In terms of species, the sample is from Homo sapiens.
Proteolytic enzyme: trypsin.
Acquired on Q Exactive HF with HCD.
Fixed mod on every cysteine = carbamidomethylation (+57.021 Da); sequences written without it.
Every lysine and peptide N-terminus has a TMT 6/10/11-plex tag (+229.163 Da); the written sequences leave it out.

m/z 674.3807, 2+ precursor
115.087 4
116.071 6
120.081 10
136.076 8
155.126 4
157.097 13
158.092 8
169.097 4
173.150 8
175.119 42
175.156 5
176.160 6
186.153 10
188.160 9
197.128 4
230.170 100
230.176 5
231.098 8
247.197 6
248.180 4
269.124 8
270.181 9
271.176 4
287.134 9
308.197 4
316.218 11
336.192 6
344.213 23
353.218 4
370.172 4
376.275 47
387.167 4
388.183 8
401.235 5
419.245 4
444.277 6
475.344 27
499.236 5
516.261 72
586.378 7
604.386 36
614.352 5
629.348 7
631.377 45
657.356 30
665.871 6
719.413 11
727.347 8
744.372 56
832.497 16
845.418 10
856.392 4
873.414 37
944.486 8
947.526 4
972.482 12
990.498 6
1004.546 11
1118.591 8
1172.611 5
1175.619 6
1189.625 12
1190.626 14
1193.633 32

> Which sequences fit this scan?
NGDLDEVK 99%

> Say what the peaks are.
376.275 (y1), 475.344 (y2), 604.386 (y3), 719.413 (y4), 832.497 (y5), 947.526 (y6), 1004.546 (y7), 344.213 (b1), 401.235 (b2), 516.261 (b3), 629.348 (b4), 744.372 (b5), 873.414 (b6), 972.482 (b7), 586.378 (y3-H2O), 499.236 (b3-NH3), 727.347 (b5-NH3), 856.392 (b6-NH3), 316.218 (a1), 845.418 (a6), 944.486 (a7), 665.871 (prec-NH3²⁺), 230.170 (intact tag)